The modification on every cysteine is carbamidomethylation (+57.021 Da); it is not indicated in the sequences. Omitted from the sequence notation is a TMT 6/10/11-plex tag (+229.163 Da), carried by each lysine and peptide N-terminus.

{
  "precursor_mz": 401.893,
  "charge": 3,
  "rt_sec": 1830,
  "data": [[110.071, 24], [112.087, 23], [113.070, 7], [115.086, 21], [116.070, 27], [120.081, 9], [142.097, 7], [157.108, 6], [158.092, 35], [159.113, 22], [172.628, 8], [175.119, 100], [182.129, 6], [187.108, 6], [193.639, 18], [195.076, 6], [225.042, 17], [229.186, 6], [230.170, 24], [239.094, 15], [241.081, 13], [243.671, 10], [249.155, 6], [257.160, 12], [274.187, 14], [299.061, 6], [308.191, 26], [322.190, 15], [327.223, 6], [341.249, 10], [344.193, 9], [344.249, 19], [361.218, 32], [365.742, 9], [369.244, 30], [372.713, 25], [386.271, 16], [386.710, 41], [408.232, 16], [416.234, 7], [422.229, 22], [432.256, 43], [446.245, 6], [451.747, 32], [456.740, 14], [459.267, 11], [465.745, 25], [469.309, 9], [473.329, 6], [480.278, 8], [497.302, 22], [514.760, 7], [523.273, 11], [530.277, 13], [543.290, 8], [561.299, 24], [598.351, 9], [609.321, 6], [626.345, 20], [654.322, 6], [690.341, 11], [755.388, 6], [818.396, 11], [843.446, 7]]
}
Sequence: RQEEASVR (confidence 0.99)
Mods: only the fixed ones; Monoisotopic mass: 1202.6570 Da; Backbone bonds with an ion: 7 of 7; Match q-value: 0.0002; Order taken from the database: none
Marked peaks: 112.087 is imm R-NH3; 157.108 is y1-H2O+; 158.092 is y1-NH3+; 159.113 is internal SV-CO; 175.119 is y1+; 187.108 is internal SV; 193.639 is b1++; 230.170 is intact tag; 249.155 is b2-NH3++; 257.160 is y2-NH3+; 274.187 is y2+; 322.190 is b3++; 344.193 is y3-NH3+; 361.218 is y3+; 386.271 is b1+; 386.710 is b4++; 422.229 is b5++; 432.256 is y4+; 456.740 is b6-H2O++; 465.745 is b6++; 497.302 is b2-NH3+; 543.290 is y5-H2O+; 561.299 is y5+; 626.345 is b3-NH3+; 690.341 is y6+; 755.388 is b4-NH3+; 818.396 is y7+; 843.446 is b5+

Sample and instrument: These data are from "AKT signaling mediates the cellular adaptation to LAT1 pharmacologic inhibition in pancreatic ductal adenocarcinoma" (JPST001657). Taxon: Homo sapiens. Sample details: strain: MIA PaCa-2; material: cells. Digest: trypsin. Acquisition instrument: Q Exactive.